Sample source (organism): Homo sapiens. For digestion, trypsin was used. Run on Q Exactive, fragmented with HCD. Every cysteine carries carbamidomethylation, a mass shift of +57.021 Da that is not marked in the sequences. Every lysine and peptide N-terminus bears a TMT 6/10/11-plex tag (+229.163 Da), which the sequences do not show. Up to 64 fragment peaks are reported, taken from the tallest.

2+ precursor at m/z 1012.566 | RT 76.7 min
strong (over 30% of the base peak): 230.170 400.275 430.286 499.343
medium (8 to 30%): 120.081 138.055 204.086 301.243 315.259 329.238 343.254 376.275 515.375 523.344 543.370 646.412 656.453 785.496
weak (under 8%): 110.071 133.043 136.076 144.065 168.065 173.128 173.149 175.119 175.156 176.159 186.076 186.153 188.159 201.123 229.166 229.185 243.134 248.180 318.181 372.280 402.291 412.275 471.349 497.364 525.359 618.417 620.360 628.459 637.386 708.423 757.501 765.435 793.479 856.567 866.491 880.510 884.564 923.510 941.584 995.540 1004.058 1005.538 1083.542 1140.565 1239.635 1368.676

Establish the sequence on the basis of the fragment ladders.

With m/z 1012.566 and charge 2+, the precursor has a neutral mass of 2023.117 Da.

y ions read from the C-terminal end; the starting point is water plus a proton (19.018):
y1 376.275: +357.257 = K(+229.16)
y2 523.344: +147.069 = F
y3 637.386: +114.042 = N
y4 708.423: +71.037 = A
y6 866.491: +158.068 = a gap that may be A + S, or G + T (this step gives no order)
y7 923.510: +57.019 = G
y8 1083.542: +160.032 = C(+57.02)
y9 1140.565: +57.023 = G
y10 1239.635: +99.070 = V
y11 1368.676: +129.041 = E
End of the y ladder to MH+: 655.45 = unidentified residues

b-ion series, N-terminus onward, starting at 1.007 (a proton):
b1 343.254: +342.247 = L/I with the terminal +229.16
b2 430.286: +87.032 = S
b3 543.370: +113.084 = L/I
b4 656.453: +113.083 = L/I
b5 785.496: +129.043 = E
b6 884.564: +99.068 = V
b7 941.584: +57.020 = G

Combined: LSLLEVGCG(158.068 Da)ANFK. These steps give only the mass of each gap. L stands for leucine or isoleucine, which have the same mass.

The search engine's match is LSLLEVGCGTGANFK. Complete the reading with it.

158.068 Da is TG, whose residues add up to 158.069.
Total: 2023.118 Da calculated, 2023.117 Da from the precursor.

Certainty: very strong
Identified fragments: 120.081 -> immonium F; 133.043 -> immonium C(cam); 173.128 -> internal SL-CO; 201.123 -> internal SL; 230.170 -> whole tag; 243.134 -> internal LE; 315.259 -> a1; 343.254 -> b1; 376.275 -> y1; 402.291 -> a2; 412.275 -> b2-H2O; 430.286 -> b2; 515.375 -> a3; 523.344 -> y2; 525.359 -> b3-H2O; 543.370 -> b3; 620.360 -> y3-NH3; 628.459 -> a4; 637.386 -> y3; 656.453 -> b4; 708.423 -> y4; 757.501 -> a5; 785.496 -> b5; 856.567 -> a6; 866.491 -> y6; 884.564 -> b6; 923.510 -> y7; 941.584 -> b7; 1004.058 -> prec-NH3 2+; 1083.542 -> y8; 1140.565 -> y9; 1239.635 -> y10; 1368.676 -> y11